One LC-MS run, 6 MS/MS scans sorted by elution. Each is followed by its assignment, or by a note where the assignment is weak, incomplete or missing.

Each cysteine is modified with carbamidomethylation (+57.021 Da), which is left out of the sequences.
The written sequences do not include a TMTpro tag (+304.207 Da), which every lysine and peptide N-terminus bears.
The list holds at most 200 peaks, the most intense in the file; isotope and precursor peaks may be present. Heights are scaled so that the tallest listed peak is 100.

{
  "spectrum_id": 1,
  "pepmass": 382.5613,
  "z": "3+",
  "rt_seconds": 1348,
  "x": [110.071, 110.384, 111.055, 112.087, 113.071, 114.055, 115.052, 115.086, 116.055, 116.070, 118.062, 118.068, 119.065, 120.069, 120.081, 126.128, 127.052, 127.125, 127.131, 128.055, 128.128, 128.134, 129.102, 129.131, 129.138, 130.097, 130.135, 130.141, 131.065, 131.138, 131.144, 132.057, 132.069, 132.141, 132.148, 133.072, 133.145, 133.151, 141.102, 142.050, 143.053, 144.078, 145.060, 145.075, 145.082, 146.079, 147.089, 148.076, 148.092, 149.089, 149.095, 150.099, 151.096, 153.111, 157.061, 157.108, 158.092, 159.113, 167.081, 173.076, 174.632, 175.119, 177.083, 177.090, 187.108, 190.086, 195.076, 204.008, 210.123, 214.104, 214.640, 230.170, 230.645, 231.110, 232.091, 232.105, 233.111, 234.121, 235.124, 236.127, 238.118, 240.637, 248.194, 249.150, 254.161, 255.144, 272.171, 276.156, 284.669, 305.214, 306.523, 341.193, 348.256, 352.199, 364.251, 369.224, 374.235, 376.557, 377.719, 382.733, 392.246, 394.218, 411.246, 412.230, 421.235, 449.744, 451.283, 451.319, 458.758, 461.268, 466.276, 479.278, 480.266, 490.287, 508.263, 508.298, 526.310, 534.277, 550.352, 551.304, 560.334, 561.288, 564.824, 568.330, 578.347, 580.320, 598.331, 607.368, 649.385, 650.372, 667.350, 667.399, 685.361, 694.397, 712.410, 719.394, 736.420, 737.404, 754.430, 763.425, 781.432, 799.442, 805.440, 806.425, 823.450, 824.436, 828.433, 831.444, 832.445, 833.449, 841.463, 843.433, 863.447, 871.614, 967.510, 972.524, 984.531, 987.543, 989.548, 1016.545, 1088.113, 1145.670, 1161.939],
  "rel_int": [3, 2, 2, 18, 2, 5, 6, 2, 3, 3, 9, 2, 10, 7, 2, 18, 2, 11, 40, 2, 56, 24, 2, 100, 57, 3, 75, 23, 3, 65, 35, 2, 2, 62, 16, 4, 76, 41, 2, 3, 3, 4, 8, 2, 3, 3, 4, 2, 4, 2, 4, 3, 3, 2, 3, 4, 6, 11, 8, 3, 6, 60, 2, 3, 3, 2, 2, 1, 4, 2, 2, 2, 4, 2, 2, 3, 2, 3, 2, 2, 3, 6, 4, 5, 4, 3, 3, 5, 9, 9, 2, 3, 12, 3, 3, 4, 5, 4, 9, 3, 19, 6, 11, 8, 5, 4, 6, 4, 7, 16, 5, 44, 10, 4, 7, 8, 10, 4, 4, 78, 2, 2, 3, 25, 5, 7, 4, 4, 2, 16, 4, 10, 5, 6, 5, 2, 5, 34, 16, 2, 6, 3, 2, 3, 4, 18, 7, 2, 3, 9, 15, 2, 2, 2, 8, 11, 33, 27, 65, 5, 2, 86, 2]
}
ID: SSVAS[Dehydrated]PRR
Reliability: 0.90
Chemical formula: C42[13C]7H85N15[15N]2O14
Intensity explained: 68%
Backbone bonds with an ion: 6 of 7
Source protein: Microtubule-associated protein 2 (Map2, P15146)
Peak labels:
112.087,Imm-R-NH3
126.128,tag reporter
127.125,tag reporter
127.131,tag reporter
128.128,tag reporter
128.134,tag reporter
129.131,tag reporter
129.138,tag reporter
130.135,tag reporter
130.141,tag reporter
131.138,tag reporter
131.144,tag reporter
132.141,tag reporter
132.148,tag reporter
133.145,tag reporter
133.151,tag reporter
157.108,y1-H2O
158.092,y1-NH3
175.119,y1
214.640,y3²⁺
238.118,internal AS[Dehydrated]P
240.637,y4-NH3²⁺
249.150,y4²⁺
276.156,y5-NH3²⁺
284.669,y5²⁺
305.214,intact tag
364.251,a1
376.557,prec-H2O³⁺
377.719,y7²⁺
392.246,b1
394.218,internal AS[Dehydrated]PR
411.246,y3-NH3
451.283,a2
461.268,b2-H2O
479.278,b2
480.266,y4-NH3
550.352,a3
551.304,y5-NH3
560.334,b3-H2O
568.330,y5
578.347,b3
649.385,b4
650.372,y6-NH3
667.399,y6
736.420,y7-H2O
737.404,y7-NH3
754.430,y7
1145.670,prec

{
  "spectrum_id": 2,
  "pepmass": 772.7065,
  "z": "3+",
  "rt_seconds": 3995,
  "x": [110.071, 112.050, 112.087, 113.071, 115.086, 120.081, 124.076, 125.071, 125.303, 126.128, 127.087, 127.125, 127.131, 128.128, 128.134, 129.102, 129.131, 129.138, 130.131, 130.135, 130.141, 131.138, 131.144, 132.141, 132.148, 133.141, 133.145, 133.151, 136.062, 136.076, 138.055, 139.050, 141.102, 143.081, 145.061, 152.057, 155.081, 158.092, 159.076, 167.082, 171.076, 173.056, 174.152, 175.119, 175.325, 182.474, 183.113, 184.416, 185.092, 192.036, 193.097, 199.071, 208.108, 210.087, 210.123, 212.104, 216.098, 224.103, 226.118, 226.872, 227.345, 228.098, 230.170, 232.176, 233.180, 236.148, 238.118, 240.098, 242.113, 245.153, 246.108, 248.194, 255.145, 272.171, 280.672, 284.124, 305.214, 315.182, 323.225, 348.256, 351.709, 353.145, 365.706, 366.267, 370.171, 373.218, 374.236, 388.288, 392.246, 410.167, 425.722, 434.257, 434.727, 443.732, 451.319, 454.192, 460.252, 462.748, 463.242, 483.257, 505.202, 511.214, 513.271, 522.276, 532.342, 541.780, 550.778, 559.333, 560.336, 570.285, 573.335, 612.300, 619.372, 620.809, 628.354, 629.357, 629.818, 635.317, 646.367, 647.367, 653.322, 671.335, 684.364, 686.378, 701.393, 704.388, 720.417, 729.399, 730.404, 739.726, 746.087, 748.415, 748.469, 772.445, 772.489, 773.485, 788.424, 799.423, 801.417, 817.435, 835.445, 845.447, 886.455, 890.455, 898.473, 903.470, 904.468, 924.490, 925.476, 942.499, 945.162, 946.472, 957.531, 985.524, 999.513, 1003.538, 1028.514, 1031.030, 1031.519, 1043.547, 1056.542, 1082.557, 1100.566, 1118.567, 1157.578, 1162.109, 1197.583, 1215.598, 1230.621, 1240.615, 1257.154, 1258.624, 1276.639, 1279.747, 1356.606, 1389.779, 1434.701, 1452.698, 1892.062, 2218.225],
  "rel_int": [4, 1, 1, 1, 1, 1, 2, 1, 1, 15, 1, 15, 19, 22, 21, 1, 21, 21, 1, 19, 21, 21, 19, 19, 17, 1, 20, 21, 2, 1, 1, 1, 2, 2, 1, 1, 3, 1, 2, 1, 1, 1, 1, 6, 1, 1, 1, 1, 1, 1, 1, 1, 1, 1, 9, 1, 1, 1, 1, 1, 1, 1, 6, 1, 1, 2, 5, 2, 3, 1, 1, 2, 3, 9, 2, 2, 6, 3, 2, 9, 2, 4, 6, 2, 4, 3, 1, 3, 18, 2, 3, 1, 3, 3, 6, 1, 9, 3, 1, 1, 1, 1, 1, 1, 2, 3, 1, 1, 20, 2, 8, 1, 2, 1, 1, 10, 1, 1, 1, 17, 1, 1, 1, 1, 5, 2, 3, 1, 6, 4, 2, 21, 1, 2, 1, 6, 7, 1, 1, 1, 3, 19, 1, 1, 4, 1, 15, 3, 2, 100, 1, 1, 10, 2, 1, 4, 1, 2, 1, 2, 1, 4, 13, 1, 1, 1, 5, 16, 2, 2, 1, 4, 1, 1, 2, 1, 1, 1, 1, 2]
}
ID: SPASTSS[Phospho]VN[Deamidated]GTPGSQLSTPR
Reliability: 0.90
Chemical formula: C86[13C]7H156N25[15N]2O39P
Intensity explained: 77%
Backbone bonds with an ion: 17 of 19
Source protein: Serine/threonine-protein kinase DCLK1 (Dclk1, A0A8I5ZWQ8)
Peak labels:
112.087,Imm-R-NH3
126.128,tag reporter
127.087,internal PG-CO
127.125,tag reporter
127.131,tag reporter
128.128,tag reporter
128.134,tag reporter
129.131,tag reporter
129.138,tag reporter
130.131,tag reporter
130.135,tag reporter
130.141,tag reporter
131.138,tag reporter
131.144,tag reporter
132.141,tag reporter
132.148,tag reporter
133.141,tag reporter
133.145,tag reporter
133.151,tag reporter
145.061,internal GS
155.081,internal PG
158.092,y1-NH3
159.076,internal AS
173.056,internal N[Deamidated]G
175.119,y1
216.098,internal SQ
224.103,internal PGS-H2O
242.113,internal PGS
255.145,y2-NH3
272.171,y2
305.214,intact tag
370.171,internal PGSQ
373.218,y3
392.246,b1
460.252,y4
462.748,y9-H2O²⁺
463.242,y9-NH3²⁺
483.257,internal PGSQL
513.271,y10-H2O²⁺
522.276,y10²⁺
532.342,a3
541.780,y11-H2O²⁺
560.336,b3
570.285,internal PGSQLS
573.335,y5
619.372,a4
629.357,b4-H2O
647.367,b4
684.364,y6-NH3
701.393,y6
720.417,a5
730.404,b5-H2O
748.415,b5
788.424,y7
817.435,b6-H2O
835.445,b6
845.447,y8
904.468,b7-H3PO4
924.490,y9-H2O
925.476,y9-NH3
942.499,y9
1003.538,b8-H3PO4
1043.547,y10
1082.557,y11-H2O
1100.566,y11
1118.567,b9-H3PO4
1197.583,y12-H2O
1215.598,y12
1276.639,b11-H3PO4
1356.606,b11-H2O

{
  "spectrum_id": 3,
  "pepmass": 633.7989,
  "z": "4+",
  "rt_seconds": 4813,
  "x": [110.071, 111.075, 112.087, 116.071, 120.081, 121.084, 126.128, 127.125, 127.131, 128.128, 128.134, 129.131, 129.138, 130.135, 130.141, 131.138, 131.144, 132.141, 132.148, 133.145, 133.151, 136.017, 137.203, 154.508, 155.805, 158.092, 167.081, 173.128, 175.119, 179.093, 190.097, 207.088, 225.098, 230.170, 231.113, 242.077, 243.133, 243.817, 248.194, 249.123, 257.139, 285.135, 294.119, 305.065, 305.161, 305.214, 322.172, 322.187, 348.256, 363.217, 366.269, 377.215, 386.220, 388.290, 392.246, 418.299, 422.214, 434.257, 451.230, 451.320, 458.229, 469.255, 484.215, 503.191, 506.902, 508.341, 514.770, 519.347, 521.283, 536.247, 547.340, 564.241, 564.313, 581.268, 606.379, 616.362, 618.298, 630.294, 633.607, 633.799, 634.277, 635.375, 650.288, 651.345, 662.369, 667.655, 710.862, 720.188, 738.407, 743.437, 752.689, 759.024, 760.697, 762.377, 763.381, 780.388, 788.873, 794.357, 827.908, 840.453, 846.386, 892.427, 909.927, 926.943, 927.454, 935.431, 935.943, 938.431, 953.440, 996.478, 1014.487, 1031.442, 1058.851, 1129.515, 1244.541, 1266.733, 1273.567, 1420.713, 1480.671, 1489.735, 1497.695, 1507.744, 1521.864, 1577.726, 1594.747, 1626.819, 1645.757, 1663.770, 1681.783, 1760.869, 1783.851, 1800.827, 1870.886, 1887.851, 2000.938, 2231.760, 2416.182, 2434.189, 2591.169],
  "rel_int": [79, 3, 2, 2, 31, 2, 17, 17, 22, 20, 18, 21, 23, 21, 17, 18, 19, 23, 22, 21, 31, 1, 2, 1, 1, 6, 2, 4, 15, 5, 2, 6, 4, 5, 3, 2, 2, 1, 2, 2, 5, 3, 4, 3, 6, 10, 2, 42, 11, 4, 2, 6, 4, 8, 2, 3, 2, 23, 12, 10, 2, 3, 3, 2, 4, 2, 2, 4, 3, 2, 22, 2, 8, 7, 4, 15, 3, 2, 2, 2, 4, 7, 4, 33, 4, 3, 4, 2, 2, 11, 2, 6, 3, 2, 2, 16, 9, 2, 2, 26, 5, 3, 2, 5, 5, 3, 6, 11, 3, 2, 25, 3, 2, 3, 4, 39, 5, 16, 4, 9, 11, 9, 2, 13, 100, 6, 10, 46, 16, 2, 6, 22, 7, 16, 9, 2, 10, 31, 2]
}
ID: ELSHS[Phospho]PPRDN[Deamidated]SFESLEFR
Reliability: 0.90
Chemical formula: C101[13C]7H164N27[15N]2O39P
Intensity explained: 76%
Backbone bonds with an ion: 14 of 17
Source protein: Serine/arginine repetitive matrix 2 (Srrm2, A0A8I6A2Y2)
Peak labels:
110.071,Imm-H
111.075,Imm-H iso1
112.087,Imm-R-NH3
120.081,Imm-F
121.084,Imm-F iso1
126.128,tag reporter
127.125,tag reporter
127.131,tag reporter
128.128,tag reporter
128.134,tag reporter
129.131,tag reporter
129.138,tag reporter
130.135,tag reporter
130.141,tag reporter
131.138,tag reporter
131.144,tag reporter
132.141,tag reporter
132.148,tag reporter
133.145,tag reporter
133.151,tag reporter
158.092,y1-NH3
175.119,y1
207.088,internal SH-H2O
225.098,internal SH
243.133,internal LE
305.065,internal HS[Phospho]
305.161,y2-NH3
305.214,intact tag
322.187,y2
377.215,b4-H2O²⁺
386.220,b4²⁺
434.257,b1
451.230,y3
469.255,b6-H3PO4²⁺
484.215,internal PRDN[Deamidated]
506.902,b10³⁺
519.347,a2
547.340,b2
564.313,y4
581.268,internal PPRDN[Deamidated]
606.379,a3
616.362,b3-H2O
633.799,prec⁴⁺
651.345,y5
710.862,b10-H3PO4²⁺
762.377,y6-H2O
780.388,y6
788.873,y13-H2O²⁺
794.357,b11-H2O²⁺
827.908,b12-H3PO4²⁺
840.453,b5-H3PO4
892.427,b13-H3PO4²⁺
935.943,b14-H3PO4²⁺
938.431,b5
996.478,y8-H2O
1014.487,y8
1129.515,y9
1244.541,y10
1420.713,b10-H3PO4
1480.671,y12-NH3
1497.695,y12
1507.744,b11-H3PO4
1577.726,y13-NH3
1594.747,y13
1663.770,y14-H3PO4
1783.851,b13-H3PO4
1800.827,y15-H3PO4
1870.886,b14-H3PO4
1887.851,y16-H3PO4
2000.938,y17-H3PO4

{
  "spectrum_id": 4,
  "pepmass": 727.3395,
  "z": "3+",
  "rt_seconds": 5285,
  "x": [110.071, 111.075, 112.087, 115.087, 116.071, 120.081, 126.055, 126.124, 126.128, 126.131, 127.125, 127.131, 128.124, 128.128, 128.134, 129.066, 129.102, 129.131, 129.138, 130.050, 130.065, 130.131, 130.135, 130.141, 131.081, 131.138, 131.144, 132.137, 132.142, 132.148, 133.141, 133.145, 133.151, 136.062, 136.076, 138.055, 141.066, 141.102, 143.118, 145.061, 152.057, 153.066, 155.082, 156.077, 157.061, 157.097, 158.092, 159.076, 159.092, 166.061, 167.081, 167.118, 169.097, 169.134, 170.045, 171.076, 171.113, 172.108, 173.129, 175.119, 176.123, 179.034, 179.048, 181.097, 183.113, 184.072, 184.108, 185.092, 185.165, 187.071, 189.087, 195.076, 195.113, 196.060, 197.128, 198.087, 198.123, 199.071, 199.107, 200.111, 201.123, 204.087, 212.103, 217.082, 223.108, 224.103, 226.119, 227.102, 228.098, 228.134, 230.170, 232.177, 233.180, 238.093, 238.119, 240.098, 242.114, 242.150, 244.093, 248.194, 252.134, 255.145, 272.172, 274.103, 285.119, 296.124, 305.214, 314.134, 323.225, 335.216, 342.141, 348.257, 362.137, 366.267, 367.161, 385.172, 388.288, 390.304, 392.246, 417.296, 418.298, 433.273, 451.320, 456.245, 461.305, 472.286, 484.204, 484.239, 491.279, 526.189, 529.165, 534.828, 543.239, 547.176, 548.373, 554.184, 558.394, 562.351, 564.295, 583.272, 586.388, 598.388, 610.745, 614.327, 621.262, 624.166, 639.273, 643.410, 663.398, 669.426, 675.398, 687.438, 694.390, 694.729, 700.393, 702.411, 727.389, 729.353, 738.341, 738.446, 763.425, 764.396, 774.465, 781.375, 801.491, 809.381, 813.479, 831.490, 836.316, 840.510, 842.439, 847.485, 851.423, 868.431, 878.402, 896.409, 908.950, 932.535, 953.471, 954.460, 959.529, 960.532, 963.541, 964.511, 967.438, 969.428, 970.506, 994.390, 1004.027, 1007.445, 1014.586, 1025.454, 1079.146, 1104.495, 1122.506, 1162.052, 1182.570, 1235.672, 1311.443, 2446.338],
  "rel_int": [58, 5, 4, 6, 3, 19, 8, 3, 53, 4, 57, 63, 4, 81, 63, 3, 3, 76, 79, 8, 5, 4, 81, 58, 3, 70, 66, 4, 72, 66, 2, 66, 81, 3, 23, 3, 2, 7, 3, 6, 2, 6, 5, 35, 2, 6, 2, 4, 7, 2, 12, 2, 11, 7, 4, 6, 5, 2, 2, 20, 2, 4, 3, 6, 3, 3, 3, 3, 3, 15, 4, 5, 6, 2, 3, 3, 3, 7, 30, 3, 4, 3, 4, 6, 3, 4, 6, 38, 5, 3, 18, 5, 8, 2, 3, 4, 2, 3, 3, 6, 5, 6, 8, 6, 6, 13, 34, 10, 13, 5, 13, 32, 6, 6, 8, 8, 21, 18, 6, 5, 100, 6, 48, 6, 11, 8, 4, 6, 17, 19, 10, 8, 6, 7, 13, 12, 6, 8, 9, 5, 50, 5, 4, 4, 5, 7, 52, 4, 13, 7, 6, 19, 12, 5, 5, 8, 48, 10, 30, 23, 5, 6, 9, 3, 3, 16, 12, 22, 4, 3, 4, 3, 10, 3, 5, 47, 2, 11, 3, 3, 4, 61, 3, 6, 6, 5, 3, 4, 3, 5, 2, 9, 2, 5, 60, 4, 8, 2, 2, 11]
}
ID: LPATSGEPES[Phospho]AVISN[Deamidated]GEH
Reliability: 0.85
Chemical formula: C83[13C]7H144N21[15N]2O37P
Intensity explained: 67%
Backbone bonds with an ion: 10 of 17
Source protein: Hydroxymethylglutaryl-CoA synthase, cytoplasmic (Hmgcs1, P17425)
Peak labels:
110.071,Imm-H
111.075,Imm-H iso1
126.124,tag reporter
126.128,tag reporter
126.131,tag reporter
127.125,tag reporter
127.131,tag reporter
128.124,tag reporter
128.128,tag reporter
128.134,tag reporter
129.131,tag reporter
129.138,tag reporter
130.131,tag reporter
130.135,tag reporter
130.141,tag reporter
131.138,tag reporter
131.144,tag reporter
132.137,tag reporter
132.142,tag reporter
132.148,tag reporter
133.141,tag reporter
133.145,tag reporter
133.151,tag reporter
141.102,internal PA-CO
143.118,internal AV-CO
145.061,internal SG
156.077,y1
159.076,internal GE-CO
169.097,internal PA
171.076,internal TS-H2O
171.113,internal AV
173.129,internal IS-CO
183.113,internal IS-H2O
187.071,internal GE
189.087,internal TS
199.107,internal EP-CO
200.111,internal EP-CO iso1
201.123,internal IS
227.102,internal EP
274.103,internal SGE
285.119,y2
305.214,intact tag
342.141,y3
390.304,a1
418.298,b1
526.189,y5-H2O
543.239,internal PATSGE
558.394,a3
586.388,b3
610.745,y11²⁺
639.273,y6-H2O
669.426,b4-H2O
687.438,b4
738.341,y7-H2O
774.465,b5
809.381,y8-H2O
813.479,b6-H2O
831.490,b6
896.409,y9-H3PO4
932.535,a7
960.532,b7
994.390,y9
1025.454,y10-H3PO4
1122.506,y11-H3PO4

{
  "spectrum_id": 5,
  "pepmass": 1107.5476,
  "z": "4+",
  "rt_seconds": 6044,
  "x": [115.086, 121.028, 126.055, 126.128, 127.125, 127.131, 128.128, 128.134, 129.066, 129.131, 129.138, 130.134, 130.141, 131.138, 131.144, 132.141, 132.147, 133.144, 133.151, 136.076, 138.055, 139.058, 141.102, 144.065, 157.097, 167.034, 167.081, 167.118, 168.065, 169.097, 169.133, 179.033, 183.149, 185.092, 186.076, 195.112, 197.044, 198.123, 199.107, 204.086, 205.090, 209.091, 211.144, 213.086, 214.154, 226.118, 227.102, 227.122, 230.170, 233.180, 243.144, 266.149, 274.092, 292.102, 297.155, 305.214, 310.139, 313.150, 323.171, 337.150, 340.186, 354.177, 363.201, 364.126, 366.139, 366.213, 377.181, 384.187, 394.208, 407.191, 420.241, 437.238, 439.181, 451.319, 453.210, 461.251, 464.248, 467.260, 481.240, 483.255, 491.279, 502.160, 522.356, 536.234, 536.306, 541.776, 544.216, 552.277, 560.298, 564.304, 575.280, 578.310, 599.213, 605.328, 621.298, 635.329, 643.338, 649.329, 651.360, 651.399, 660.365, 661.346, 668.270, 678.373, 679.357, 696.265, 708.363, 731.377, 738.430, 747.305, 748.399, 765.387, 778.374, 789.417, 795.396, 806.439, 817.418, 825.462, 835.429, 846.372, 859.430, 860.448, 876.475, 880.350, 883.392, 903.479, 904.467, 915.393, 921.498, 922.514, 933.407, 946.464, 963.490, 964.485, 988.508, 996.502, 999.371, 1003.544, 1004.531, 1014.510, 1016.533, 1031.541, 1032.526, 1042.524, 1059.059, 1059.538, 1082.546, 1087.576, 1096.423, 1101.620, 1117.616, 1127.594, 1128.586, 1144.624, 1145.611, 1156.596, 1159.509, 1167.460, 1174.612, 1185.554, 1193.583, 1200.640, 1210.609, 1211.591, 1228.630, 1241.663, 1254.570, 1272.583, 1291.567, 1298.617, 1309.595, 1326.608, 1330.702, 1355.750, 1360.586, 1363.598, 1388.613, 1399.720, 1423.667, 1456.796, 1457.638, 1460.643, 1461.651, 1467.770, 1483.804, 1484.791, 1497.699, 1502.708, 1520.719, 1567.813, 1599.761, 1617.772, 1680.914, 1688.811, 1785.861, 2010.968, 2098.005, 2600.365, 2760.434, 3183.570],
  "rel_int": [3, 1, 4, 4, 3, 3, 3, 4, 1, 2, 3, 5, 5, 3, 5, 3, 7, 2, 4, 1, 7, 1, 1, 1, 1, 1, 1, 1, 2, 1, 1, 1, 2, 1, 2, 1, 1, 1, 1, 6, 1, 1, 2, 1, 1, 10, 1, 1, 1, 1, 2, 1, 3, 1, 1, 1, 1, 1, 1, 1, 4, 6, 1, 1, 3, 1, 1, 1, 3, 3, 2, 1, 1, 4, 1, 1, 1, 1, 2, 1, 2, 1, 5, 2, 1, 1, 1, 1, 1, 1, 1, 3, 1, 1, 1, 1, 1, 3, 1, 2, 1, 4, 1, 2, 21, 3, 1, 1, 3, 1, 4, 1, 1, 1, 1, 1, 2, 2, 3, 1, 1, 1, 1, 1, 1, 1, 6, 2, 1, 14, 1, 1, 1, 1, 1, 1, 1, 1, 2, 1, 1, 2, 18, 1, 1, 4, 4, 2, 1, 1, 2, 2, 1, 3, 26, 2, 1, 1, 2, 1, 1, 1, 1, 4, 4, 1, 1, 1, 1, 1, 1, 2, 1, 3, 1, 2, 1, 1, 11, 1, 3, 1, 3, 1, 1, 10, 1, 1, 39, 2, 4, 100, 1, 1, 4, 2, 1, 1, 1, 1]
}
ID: N[Deamidated]ASTPQQLPLEPVS[Phospho]PTGQVSPQPAPPPDECPSSEAK
Reliability: 0.90
Chemical formula: C176[13C]14H303N44[15N]4O68PS
Intensity explained: 77%
Backbone bonds with an ion: 26 of 35
Source protein: MAP7 domain-containing protein 1 (Map7d1, A0A8I5ZM56)
Peak labels:
126.128,tag reporter
127.125,tag reporter
127.131,tag reporter
128.128,tag reporter
128.134,tag reporter
129.131,tag reporter
129.138,tag reporter
130.134,tag reporter
130.141,tag reporter
131.138,tag reporter
131.144,tag reporter
132.141,tag reporter
132.147,tag reporter
133.144,tag reporter
133.151,tag reporter
141.102,internal PA-CO
157.097,internal SP-CO
167.081,internal SP-H2O
167.118,internal PP-CO
169.097,internal PA
183.149,internal LP-CO
185.092,internal SP
195.112,internal PP
198.123,internal PQ-CO
199.107,internal TP
209.091,internal EP-H2O
211.144,internal LP
213.086,internal PD
226.118,internal PQ
227.102,internal EP
227.122,internal PQ iso1
266.149,internal PAP
297.155,internal QPA
305.214,intact tag
310.139,internal PPD
313.150,internal SPQ
323.171,internal PQP
340.186,internal PLE
354.177,internal PQQ
363.201,internal PAPP
364.126,internal PVS[Phospho]
384.187,internal PTGQ
394.208,internal PQPA
407.191,internal PPPD
420.241,b1
437.238,internal PLEP
439.181,internal PPDE
451.319,y1
467.260,internal PQQL
483.255,internal PTGQV
491.279,b2
502.160,internal PDEC
522.356,y2
536.234,internal PPPDE
536.306,internal PLEPV
541.776,y7²⁺
560.298,b3-H2O
575.280,internal PAPPPD
578.310,b3
599.213,internal PPDEC
651.360,a4
651.399,y3
661.346,b4-H2O
679.357,b4
696.265,internal PPPDEC
738.430,y4
825.462,y5
876.475,a6
904.467,b6
922.514,y6
1004.531,a7
1014.510,b7-H2O
1032.526,b7
1082.546,y7
1117.616,a8
1127.594,b8-H2O
1145.611,b8
1193.583,y8-H2O
1211.591,y8
1309.595,y9-NH3
1326.608,y9
1355.750,b10
1423.667,y10
1456.796,a11
1467.770,b11-NH3
1484.791,b11
1502.708,y11-H2O
1520.719,y11
1599.761,y12-H2O
1617.772,y12
1680.914,b13
1688.811,y13
1785.861,y14
2010.968,y16
2098.005,y17

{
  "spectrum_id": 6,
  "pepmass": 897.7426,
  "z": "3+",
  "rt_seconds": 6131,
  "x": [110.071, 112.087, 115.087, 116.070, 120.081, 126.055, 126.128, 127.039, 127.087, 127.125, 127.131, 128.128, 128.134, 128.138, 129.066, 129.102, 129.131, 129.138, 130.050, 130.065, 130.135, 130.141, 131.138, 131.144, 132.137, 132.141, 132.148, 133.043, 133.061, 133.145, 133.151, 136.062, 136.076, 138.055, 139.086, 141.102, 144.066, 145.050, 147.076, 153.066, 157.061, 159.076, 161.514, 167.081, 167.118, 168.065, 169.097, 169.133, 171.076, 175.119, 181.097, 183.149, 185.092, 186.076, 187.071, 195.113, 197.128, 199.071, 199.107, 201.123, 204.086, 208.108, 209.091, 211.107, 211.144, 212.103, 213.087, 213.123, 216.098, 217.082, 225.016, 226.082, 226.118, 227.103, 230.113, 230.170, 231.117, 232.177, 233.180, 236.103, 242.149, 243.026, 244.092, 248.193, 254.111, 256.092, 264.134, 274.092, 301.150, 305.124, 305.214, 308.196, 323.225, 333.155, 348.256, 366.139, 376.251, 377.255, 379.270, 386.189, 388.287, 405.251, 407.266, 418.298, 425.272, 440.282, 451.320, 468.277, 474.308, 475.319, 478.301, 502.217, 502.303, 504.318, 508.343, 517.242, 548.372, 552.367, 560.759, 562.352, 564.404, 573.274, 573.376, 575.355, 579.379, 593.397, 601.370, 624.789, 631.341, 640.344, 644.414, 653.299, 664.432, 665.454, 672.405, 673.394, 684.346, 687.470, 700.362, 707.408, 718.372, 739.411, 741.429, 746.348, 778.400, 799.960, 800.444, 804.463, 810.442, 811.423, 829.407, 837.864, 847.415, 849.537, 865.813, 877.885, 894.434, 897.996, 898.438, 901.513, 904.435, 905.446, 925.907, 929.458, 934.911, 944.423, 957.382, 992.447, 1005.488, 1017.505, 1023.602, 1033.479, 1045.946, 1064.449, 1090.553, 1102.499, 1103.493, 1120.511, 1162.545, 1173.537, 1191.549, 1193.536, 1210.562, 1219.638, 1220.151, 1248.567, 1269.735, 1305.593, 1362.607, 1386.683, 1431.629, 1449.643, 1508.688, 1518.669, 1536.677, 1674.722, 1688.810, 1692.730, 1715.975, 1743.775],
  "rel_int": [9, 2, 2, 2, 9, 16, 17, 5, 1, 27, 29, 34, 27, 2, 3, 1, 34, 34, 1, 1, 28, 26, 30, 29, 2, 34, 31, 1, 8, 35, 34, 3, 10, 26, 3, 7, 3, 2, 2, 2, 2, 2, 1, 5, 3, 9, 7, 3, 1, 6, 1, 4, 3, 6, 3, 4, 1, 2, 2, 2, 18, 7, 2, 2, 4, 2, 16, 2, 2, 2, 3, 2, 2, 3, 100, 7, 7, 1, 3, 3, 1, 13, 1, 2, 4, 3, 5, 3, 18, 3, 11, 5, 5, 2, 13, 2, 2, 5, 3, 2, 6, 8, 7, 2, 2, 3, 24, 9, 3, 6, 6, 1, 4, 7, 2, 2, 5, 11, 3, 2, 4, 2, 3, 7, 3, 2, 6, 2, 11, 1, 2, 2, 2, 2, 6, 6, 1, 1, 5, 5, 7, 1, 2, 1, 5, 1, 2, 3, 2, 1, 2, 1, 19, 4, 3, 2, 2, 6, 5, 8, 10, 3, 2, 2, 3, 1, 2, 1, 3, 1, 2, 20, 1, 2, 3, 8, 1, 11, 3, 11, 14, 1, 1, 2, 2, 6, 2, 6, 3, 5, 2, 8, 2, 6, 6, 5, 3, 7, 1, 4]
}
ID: YYSEGESAGGGSSSS[Phospho]PPPPLVAPN
Reliability: 0.80
Other contenders: YYSEGESAGGGSSS[Phospho]SPPPPLVAPN, 0.10
The fragments leave the site open.
Source protein: DDHD domain containing 1 (Ddhd1, A0A8I5ZSB2)
Peak labels for the first candidate:
126.128,tag reporter
127.125,tag reporter
127.131,tag reporter
128.128,tag reporter
128.134,tag reporter
128.138,tag reporter
129.066,internal AG
129.131,tag reporter
129.138,tag reporter
130.135,tag reporter
130.141,tag reporter
131.138,tag reporter
131.144,tag reporter
132.137,tag reporter
132.141,tag reporter
132.148,tag reporter
133.145,tag reporter
133.151,tag reporter
136.076,Imm-Y
141.102,internal AP-CO
159.076,internal SA
167.118,internal PP-CO
169.097,internal AP
183.149,internal PL-CO
187.071,internal EG
195.113,internal PP
199.071,internal SE-H2O
211.144,internal PL
212.103,y2-H2O
213.087,y2-NH3
216.098,internal SAG
217.082,internal SE
230.113,y2
231.117,y2 iso1
301.150,y3
305.214,intact tag
308.196,internal PPL
405.251,internal PPPL
407.266,internal PPLV
440.282,a1
468.277,b1
478.301,internal PPLVA
502.303,internal PPPPL
504.318,internal PPPLV
575.355,internal PPPLVA
601.370,internal PPPPLV
631.341,b2
700.362,b3-H2O
707.408,y7
718.372,b3
804.463,y8
829.407,b4-H2O
847.415,b4
901.513,y9
904.435,b5
905.446,b5 iso1
1005.488,a6
1033.479,b6
1102.499,b7-H2O
1103.493,b7-H2O iso1
1120.511,b7
1173.537,b8-H2O
1191.549,b8
1248.567,b9
1305.593,b10
1362.607,b11
1431.629,b12-H2O
1449.643,b12
1508.688,a13
1518.669,b13-H2O
1536.677,b13
1692.730,b15-H3PO4

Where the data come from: The sample under study is from Rattus norvegicus. Experimental condition: material: hippocampus; time: aged (70 weeks old at start); extract: phosphopeptide enrichment; tmt mix: ethanol gavage and water gavage rats; fraction: 5. The digest was prepared with trypsin. Mass spectrometer used: Q Exactive HF.